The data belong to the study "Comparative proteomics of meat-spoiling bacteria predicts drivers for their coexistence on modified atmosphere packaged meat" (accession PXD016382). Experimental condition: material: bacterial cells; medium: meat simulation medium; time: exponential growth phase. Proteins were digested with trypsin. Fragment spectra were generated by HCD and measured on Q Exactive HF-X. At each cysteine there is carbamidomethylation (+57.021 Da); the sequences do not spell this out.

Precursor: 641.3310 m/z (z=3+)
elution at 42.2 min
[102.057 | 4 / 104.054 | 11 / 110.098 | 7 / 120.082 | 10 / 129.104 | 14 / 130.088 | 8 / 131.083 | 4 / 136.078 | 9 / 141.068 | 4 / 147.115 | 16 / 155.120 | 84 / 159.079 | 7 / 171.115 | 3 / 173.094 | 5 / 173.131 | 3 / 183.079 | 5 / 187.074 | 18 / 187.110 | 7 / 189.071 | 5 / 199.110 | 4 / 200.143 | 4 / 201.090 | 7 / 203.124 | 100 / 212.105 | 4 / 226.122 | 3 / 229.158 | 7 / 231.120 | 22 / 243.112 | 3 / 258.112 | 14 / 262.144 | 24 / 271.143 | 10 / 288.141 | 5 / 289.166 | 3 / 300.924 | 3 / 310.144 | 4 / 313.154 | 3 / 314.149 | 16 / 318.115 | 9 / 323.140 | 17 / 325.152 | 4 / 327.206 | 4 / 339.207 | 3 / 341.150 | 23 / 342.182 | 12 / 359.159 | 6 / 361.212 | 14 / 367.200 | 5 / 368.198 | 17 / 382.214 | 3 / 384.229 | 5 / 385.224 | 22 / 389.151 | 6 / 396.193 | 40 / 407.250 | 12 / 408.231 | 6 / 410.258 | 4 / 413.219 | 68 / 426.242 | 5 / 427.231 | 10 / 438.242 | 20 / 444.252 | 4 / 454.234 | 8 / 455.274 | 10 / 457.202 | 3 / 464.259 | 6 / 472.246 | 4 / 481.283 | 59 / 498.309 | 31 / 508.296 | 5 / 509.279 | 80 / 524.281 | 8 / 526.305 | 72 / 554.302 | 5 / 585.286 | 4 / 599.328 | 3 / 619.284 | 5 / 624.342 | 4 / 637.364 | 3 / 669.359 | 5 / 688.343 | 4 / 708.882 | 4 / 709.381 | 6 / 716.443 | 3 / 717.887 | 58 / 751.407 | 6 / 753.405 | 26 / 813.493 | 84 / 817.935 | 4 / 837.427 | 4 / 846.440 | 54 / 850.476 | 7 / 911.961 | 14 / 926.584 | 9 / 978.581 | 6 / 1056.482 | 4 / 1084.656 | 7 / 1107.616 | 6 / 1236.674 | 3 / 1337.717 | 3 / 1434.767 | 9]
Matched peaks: 203.124: a2, 481.283: y8-NH3(2+), 717.887: y12(2+), 846.440: y15(2+), 753.405: y13(2+), 262.144: y2, 231.120: b2, 147.115: y1, 129.104: y1-H2O, 911.961: y16(2+), 361.212: y3, 258.112: internal GEA, 104.054: immonium M, 318.115: internal MGE, 1434.767: y12, 136.078: immonium Y, 524.281: y4, 130.088: y1-NH3, 850.476: y7, 1107.616: y9, 978.581: y8, 709.381: y12-NH3(2+), 751.407: y6, 288.141: b3, 367.200: y6-H2O(2+), 669.359: y11(2+), 327.206: internal VNL, 708.882: y12-H2O(2+), 102.057: immonium E, 817.935: y14(2+), 837.427: y15-H2O(2+), 457.202: internal PTEE, 1236.674: y10, 1337.717: y11, 637.364: y5
Proposed peptide: VMGEAPTEEKVNLYVDK
Probability: 99%
Elemental formula: C84H136N20O29S | Explained intensity: 39% | Bonds covered: 16 of 16 | Source protein: Phosphoglucosamine mutase (glmM, A0AAW9JVI3)